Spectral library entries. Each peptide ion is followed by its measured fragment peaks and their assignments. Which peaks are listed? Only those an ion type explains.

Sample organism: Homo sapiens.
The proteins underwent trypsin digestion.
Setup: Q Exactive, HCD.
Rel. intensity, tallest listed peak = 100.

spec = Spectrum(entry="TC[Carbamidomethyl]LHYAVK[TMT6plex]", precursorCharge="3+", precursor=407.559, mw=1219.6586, peaks=[(746.3328,2,"b6"),(709.4445,45,"y4"),(546.3812,56,"y3"),(512.2293,14,"b4"),(484.2339,6,"a4"),(475.3439,52,"y2"),(423.7546,9,"y5(2+)"),(414.2133,10,"LHY internal"),(411.1802,20,"C[Carbamidomethyl]LH internal"),(376.2755,100,"y1"),(375.1690,3,"b3"),(372.1659,2,"HYA internal"),(301.1292,16,"HY internal"),(273.1345,17,"HY-CO internal"),(262.0855,8,"b2"),(256.6175,2,"b4(2+)"),(251.1501,27,"LH internal"),(230.1700,66,"whole tag"),(223.1552,14,"LH-CO internal"),(136.0757,56,"immonium Y"),(133.0429,2,"immonium C(cam)")])
Conf.: confident

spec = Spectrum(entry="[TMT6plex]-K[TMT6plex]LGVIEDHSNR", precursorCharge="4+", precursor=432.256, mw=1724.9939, peaks=[(870.4059,9,"y7"),(856.6018,7,"b4"),(757.5354,5,"b3"),(757.3226,17,"y6"),(739.3112,10,"y6-H2O"),(628.2805,16,"y5"),(607.3815,52,"b7(2+)"),(549.8677,19,"b6(2+)"),(513.2531,42,"y4"),(495.2431,6,"y4-H2O"),(485.3466,27,"b5(2+)"),(428.8045,86,"b4(2+)"),(428.0034,7,"precursor-NH3(4+)"),(427.7531,9,"precursor-H2O(4+)"),(379.2702,100,"b3(2+)"),(376.1939,77,"y3"),(359.1677,8,"y3-NH3"),(358.1836,4,"y3-H2O"),(350.7596,12,"b2(2+)"),(314.6434,9,"y5(2+)"),(305.6378,7,"y5-H2O(2+)"),(294.2176,17,"b1(2+)"),(289.1615,11,"y2"),(272.1350,9,"y2-NH3"),(257.1299,19,"y4(2+)"),(253.0929,14,"DH internal"),(248.1246,11,"y4-H2O(2+)"),(230.1701,44,"whole tag"),(225.0979,11,"HS internal"),(175.1189,37,"y1"),(158.0925,8,"y1-NH3")])
Conf.: confident

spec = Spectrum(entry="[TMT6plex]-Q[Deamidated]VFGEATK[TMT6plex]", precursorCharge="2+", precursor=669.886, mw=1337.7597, peaks=[(980.5630,21,"y7"),(963.4998,8,"b7"),(945.4885,2,"b7-H2O"),(881.4949,32,"y6"),(862.4517,14,"b6"),(834.4574,5,"a6"),(791.4146,32,"b5"),(763.4200,12,"a5"),(734.4257,28,"y5"),(677.3996,5,"y4"),(662.3720,16,"b4"),(660.8812,7,"precursor-H2O(2+)"),(659.3931,2,"y4-H2O"),(634.3770,2,"a4"),(605.3497,22,"b3"),(577.3561,8,"a3"),(548.3613,23,"y3"),(477.3236,24,"y2"),(458.2816,34,"b2"),(430.2865,16,"a2"),(376.2760,47,"y1"),(359.2469,2,"y1-NH3"),(359.2129,89,"b1"),(331.2181,32,"a1"),(230.1703,100,"whole tag"),(187.0714,2,"GE internal"),(120.0811,4,"immonium F")])
Conf.: confident

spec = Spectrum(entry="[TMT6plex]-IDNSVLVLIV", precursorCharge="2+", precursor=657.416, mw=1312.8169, peaks=[(1083.6626,7,"b8"),(970.5759,39,"b7"),(942.5814,4,"a7"),(871.5078,100,"b6"),(854.4821,1,"b6-NH3"),(843.5146,6,"a6"),(758.4240,96,"b5"),(740.4120,6,"b5-H2O"),(730.4297,14,"a5"),(659.3558,44,"b4"),(641.3454,16,"b4-H2O"),(631.3614,8,"a4"),(572.3232,8,"b3"),(458.2811,11,"b2"),(343.2539,5,"b1"),(315.2591,2,"a1"),(231.1700,9,"y2"),(230.1698,7,"whole tag"),(227.1751,3,"LI internal"),(213.1596,5,"y2-H2O"),(199.1806,9,"LI-CO internal")])
Conf.: confident